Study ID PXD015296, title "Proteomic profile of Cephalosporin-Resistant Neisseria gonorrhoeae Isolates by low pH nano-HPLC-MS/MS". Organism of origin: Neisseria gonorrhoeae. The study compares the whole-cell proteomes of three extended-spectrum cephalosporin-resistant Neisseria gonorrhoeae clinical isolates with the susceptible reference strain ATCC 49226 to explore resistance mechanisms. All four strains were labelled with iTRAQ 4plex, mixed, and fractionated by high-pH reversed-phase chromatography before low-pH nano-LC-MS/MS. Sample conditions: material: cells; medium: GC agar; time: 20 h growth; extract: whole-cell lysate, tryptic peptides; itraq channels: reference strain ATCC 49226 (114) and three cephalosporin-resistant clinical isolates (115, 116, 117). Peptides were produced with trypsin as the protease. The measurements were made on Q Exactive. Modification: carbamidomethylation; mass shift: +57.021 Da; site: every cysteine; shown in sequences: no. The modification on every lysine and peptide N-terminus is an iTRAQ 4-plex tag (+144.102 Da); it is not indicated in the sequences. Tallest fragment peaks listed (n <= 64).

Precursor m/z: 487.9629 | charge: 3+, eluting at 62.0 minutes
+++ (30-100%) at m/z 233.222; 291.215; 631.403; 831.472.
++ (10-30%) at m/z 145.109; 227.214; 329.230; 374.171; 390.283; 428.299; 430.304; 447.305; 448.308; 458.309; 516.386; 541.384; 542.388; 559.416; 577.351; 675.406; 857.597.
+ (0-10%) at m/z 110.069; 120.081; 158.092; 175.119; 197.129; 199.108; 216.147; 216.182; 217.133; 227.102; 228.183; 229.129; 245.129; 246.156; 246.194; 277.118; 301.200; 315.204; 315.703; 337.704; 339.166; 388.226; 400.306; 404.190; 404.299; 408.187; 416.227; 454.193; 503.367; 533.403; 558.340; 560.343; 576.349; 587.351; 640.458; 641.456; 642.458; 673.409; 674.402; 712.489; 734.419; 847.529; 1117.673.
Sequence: VKDPFELVAR
Reliability: near certain
Competing matches: nothing close
Mods: only the fixed ones; Elemental formula: C62[13C]6H112N16[15N]2O17; Calculated mass: 1460.8595 Da; Error: +5.0 ppm; Intensity explained: 32%; Bond coverage: 6 of 9; Precursor neutral mass: 1460.867 Da; Order not fixed by the main ion series: V1-D3, L7-V8
Marked peaks:
175.119  y1 +R
246.156  y2 +A
458.309  y4 +LV
587.351  y5 +E
734.419  y6 +F
831.472  y7 +P
631.403  b3 +VKD
158.092  y1-NH3
229.129  y2-NH3
216.182  a1
374.171  int PFE
120.081  imm. F
145.109  whole tag